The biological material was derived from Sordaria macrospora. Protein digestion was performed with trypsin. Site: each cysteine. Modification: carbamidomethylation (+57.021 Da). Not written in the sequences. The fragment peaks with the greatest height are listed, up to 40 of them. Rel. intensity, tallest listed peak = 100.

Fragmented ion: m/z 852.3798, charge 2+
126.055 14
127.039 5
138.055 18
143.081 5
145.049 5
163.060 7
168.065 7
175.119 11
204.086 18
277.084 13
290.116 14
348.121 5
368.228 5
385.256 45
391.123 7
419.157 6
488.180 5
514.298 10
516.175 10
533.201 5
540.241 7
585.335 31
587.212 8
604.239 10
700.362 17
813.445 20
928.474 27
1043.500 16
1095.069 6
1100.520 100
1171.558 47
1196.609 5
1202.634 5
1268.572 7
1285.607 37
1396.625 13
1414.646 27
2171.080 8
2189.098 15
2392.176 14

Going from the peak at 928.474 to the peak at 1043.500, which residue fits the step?
The gap is 115.026, which matches aspartate (D), residue mass 115.027.

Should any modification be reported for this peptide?
Yes, as follows: oxidation on M3.

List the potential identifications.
{"AAM(+15.99)ENAGDDLDAEPIR": 0.99}

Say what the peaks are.
175.119 [y1], 385.256 [y3], 514.298 [y4], 585.335 [y5], 700.362 [y6], 813.445 [y7], 928.474 [y8], 1043.500 [y9], 1100.520 [y10], 1171.558 [y11], 1285.607 [y12], 1414.646 [y13], 143.081 [b2], 290.116 [b3], 419.157 [b4], 533.201 [b5], 604.239 [b6], 368.228 [y3-NH3], 1268.572 [y12-NH3], 1396.625 [y13-H2O], 516.175 [b5-NH3], 540.241 [b6-CH4SO], 587.212 [b6-NH3], 277.084 [internal M(+15.99)E], 348.121 [internal AM(+15.99)E]

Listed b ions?
b2, b3, b4, b5 and b6.

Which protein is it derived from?
HECT-type E3 ubiquitin transferase (SMACR_06263, A0A8S8ZDN5), residues 2481 to 2496.